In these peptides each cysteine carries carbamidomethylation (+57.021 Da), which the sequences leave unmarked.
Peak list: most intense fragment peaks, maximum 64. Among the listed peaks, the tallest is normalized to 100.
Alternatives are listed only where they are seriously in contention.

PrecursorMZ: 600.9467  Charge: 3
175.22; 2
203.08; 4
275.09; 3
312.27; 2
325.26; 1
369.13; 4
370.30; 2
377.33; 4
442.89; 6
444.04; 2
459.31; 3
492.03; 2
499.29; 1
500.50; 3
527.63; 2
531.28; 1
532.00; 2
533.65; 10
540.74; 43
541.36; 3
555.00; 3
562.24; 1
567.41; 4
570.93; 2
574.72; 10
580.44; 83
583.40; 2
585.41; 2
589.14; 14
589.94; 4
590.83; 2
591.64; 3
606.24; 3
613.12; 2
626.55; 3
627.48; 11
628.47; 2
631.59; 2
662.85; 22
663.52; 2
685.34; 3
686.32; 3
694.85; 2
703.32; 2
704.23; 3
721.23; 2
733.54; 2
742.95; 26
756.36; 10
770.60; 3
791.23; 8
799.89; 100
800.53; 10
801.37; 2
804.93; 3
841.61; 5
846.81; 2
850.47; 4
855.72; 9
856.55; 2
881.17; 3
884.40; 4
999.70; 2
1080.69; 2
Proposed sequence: TTNCIMPVKESYSDR (99%)
Calculated mass: 1799.8182 Da; Error: +0.0 ppm; Share of listed intensity explained: 53%; Stretches of unproven order: P7-V8, S11-Y12, S13-R15
Matched peaks: 203.08 b2, 377.33 y3, 442.89 y7^2+, 533.65 y13^3+, 540.74 y9^2+, 606.24 y10^2+, 627.48 y5, 628.47 y5 isotope, 662.85 y11^2+, 721.23 b6, 742.95 y12^2+, 756.36 y6, 791.23 y13-18^2+ or y13-17^2+, 799.89 y13^2+, 850.47 y14^2+, 884.40 y7, 1080.69 y9

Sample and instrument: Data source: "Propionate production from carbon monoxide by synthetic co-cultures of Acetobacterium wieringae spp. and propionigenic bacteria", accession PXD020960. Organisms in this study: Acetobacterium wieringae and Anaerotignum neopropionicum DSM 3847. Enzyme used for proteolysis: trypsin. MS/MS on LTQ Orbitrap, fragmentation by CID. MS2 resolution: low (0.5 m/z tolerance).